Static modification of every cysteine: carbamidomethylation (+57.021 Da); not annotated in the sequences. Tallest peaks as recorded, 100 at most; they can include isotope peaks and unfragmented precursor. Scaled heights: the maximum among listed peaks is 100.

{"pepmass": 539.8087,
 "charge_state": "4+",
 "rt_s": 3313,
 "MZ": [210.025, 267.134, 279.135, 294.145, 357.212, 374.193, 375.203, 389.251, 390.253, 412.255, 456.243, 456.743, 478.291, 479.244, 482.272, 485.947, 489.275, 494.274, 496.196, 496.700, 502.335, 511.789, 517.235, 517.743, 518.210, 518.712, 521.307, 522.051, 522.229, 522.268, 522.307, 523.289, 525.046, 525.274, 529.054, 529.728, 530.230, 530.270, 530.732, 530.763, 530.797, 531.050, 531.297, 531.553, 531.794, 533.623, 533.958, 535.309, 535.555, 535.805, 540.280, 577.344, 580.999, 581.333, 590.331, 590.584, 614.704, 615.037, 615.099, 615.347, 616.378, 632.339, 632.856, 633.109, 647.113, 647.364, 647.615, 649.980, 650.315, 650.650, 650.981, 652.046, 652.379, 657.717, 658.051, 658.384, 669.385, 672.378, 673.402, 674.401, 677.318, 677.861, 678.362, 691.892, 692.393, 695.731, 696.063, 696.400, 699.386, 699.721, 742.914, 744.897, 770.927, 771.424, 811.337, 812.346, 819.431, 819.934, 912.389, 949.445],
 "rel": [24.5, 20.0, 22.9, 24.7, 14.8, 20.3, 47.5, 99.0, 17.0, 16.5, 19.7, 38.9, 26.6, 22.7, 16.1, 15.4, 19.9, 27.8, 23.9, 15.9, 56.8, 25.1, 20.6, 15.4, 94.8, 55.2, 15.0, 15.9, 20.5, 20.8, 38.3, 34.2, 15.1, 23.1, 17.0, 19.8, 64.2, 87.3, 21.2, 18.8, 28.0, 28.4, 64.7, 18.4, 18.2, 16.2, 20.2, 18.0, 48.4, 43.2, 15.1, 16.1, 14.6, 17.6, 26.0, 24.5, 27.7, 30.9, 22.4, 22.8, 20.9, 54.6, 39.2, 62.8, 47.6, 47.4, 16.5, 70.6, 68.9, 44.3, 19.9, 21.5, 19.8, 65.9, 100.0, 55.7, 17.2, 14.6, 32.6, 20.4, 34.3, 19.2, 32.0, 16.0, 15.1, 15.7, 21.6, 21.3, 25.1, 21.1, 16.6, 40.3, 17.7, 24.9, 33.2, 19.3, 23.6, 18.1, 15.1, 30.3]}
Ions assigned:
389.251 → y3
502.335 → y4
616.378 → y5
673.402 → y6
614.704 → y16^3+
657.717 → y17^3+
695.731 → y18^3+
522.051 → y18^4+
691.892 → b12^2+
770.927 → b14^2+
819.431 → b15-NH3^2+
535.309 → prec-H2O^4+
535.555 → prec-NH3^4+
390.253 → y3 isotope
522.307 → y18^4+ isotope
535.805 → prec-NH3^4+ isotope
615.037 → y16^3+ isotope
658.051 → y17^3+ isotope
658.384 → y17^3+ 2nd isotope
674.401 → y6 isotope
692.393 → b12^2+ isotope
696.063 → y18^3+ isotope
696.400 → y18^3+ 2nd isotope
771.424 → b14^2+ isotope
819.934 → b15-NH3^2+ isotope
Putative IDs:
1. ANEINKDRLKSITGNLTRL - confident
Chemical formula: C91H162N30O30 | Error: -0.8 ppm | Bond coverage: 8 of 18 | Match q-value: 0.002 | From protein: SAM-dependent MTase RsmB/NOP-type domain-containing protein (CHLRE_06g273413v5, A0A2K3DNJ8) | Protein positions: 444-462 | Protein's organism: Chlamydomonas reinhardtii | Precursor neutral mass: 2155.206 Da

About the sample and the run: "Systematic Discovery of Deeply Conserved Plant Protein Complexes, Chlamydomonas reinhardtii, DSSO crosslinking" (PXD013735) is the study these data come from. Sample source (organism): Chlamydomonas reinhardtii. Co-fractionation and crosslinking mass spectrometry to discover conserved protein complexes in Chlamydomonas reinhardtii. A native cell extract was separated by size exclusion chromatography. Each fraction was crosslinked with DSSO and digested with trypsin or chymotrypsin, and each digest was run twice. Recorded for this sample: run type: fraction series; strain: UTEX 90; material: whole-cell native extract; treatment: DSSO crosslinking (0.5 mM, 1 hour); extract: size exclusion chromatography fraction of native extract; fraction: SEC fraction 13. Proteins were proteolysed with chymotrypsin. Instrument = Orbitrap Fusion Lumos; fragmentation = CID.